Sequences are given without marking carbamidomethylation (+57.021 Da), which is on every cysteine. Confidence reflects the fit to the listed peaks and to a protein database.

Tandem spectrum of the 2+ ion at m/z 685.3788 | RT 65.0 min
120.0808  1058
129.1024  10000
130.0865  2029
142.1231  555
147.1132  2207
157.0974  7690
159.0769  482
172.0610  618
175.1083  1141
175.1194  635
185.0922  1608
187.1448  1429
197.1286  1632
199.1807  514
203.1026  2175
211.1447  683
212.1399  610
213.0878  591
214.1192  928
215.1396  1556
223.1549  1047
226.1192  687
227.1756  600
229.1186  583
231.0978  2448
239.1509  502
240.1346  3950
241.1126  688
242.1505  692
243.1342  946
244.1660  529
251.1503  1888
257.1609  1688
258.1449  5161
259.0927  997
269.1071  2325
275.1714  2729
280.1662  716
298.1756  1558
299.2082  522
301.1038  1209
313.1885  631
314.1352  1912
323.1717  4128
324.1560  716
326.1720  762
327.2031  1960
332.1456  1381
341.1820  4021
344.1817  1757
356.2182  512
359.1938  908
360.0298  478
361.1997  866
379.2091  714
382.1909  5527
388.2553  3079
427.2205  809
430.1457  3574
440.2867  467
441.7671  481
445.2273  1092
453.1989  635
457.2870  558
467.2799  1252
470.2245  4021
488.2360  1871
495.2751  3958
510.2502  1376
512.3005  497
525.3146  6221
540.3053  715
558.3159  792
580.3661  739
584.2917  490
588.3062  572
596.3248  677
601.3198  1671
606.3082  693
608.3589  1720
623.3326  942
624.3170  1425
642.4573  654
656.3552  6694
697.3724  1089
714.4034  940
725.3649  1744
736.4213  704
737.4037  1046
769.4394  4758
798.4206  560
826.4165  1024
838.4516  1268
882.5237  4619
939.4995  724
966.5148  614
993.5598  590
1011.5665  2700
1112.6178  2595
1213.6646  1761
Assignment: (+43.01)-LTTELIMHIQK (confidence 99%)
Modifications: carbamylation on the N-terminus; Elemental formula: C60H104N16O18S; Monoisotopic mass: 1368.7435 Da; Backbone bonds with an ion: 10 of 10; Source protein: Interferon-induced GTP-binding protein Mx2 (MX2, P20592); Residues: 374-384; Taxon: Homo sapiens; Stretches of unproven order: none
Peak annotations: 129.1024 (a1); 130.0865 (y1-17); 147.1132 (y1); 157.0974 (b1); 175.1083 (int TT-28); 185.0922 (int TT-18); 199.1807 (int LI-28); 203.1026 (int TT); 213.0878 (int TE-18); 215.1396 (int EL-28); 223.1549 (int HI-28); 227.1756 (int LI); 231.0978 (int TE); 240.1346 (b2-18); 241.1126 (int MH-28); 242.1505 (int IQ); 243.1342 (int EL); 251.1503 (int HI); 257.1609 (y2-18); 258.1449 (b2); 269.1071 (int MH); 275.1714 (y2); 314.1352 (int TTE-18); 326.1720 (int TEL-18); 332.1456 (int TTE); 341.1820 (b3-18); 344.1817 (int TEL); 356.2182 (int ELI); 359.1938 (b3); 379.2091 (int HIQ); 382.1909 (int IMH); 388.2553 (y3); 441.7671 (y7^2+); 445.2273 (int TTEL); 470.2245 (b4-18); 488.2360 (b4); 495.2751 (int LIMH); 510.2502 (int MHIQ); 525.3146 (y4); 601.3198 (b5); 656.3552 (y5); 714.4034 (b6); 769.4394 (y6); 882.5237 (y7); 993.5598 (y8-18); 1011.5665 (y8); 1112.6178 (y9); 1213.6646 (y10)

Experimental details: In terms of species, the sample is from Homo sapiens. Experimental condition: clinical group: histologically normal; time: adult; material: CD4+ T cells; extract: basic reversed-phase peptide fractionation; method: basic reversed-phase fractionation, LTQ Orbitrap Elite; fraction: 14. The sample was digested using trypsin. Fragmentation by HCD.